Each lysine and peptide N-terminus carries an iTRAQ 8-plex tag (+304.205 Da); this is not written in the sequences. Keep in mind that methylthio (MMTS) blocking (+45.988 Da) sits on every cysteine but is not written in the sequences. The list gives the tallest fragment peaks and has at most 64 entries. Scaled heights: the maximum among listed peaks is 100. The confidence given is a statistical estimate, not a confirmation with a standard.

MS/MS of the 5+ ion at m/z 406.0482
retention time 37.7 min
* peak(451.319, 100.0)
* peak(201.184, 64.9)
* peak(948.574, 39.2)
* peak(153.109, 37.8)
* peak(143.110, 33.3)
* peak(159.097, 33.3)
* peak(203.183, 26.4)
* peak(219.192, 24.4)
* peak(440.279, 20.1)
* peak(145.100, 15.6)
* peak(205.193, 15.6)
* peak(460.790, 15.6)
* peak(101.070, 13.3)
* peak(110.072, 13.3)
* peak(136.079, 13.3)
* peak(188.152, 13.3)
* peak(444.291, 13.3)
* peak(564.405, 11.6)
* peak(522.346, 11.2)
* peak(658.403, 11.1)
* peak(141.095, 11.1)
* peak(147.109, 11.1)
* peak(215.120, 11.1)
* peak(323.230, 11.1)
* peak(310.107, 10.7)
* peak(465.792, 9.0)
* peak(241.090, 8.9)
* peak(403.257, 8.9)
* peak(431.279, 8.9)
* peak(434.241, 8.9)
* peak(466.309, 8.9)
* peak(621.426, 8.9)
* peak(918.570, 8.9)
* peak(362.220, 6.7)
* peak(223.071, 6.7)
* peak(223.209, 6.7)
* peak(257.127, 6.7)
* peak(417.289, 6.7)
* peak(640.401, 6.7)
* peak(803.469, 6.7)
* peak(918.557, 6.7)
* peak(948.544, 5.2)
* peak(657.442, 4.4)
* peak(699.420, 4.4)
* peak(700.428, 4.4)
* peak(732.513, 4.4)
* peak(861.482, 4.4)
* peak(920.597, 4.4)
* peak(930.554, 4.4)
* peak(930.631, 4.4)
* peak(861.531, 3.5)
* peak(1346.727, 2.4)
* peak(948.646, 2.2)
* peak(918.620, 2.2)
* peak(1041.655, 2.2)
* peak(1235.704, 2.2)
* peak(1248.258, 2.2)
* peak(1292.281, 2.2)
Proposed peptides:
* RLTVSSLQESGLK (confidence 90%)
Theoretical neutral mass: 2025.2044 Da
Error: +0.1 ppm
Share of listed intensity explained: 27%
Cleavages seen: 5 of 12
Protein match: Filamin-A (FLNA, P21333)
Protein positions: 2334-2346
Taxon: Homo sapiens
Neutral mass: 2025.205 Da
Order not fixed by the main ion series: R1-S5, L7-S10
Fragment annotation: 101.07 immonium Q, 431.28 b5^2, 451.32 y1, 465.79 b6-H2O^2, 564.41 y2, 621.43 y3, 657.44 b3-H2O, 861.53 b5, 930.55 b6-H2O, 948.54 y6-NH3, 948.57 b6

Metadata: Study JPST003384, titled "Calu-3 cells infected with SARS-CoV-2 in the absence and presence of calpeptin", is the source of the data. Sampled organism(s): Homo sapiens. Sample conditions: strain: Calu-3; material: cells. Digestion protease: trypsin. Measured on TripleTOF 5600.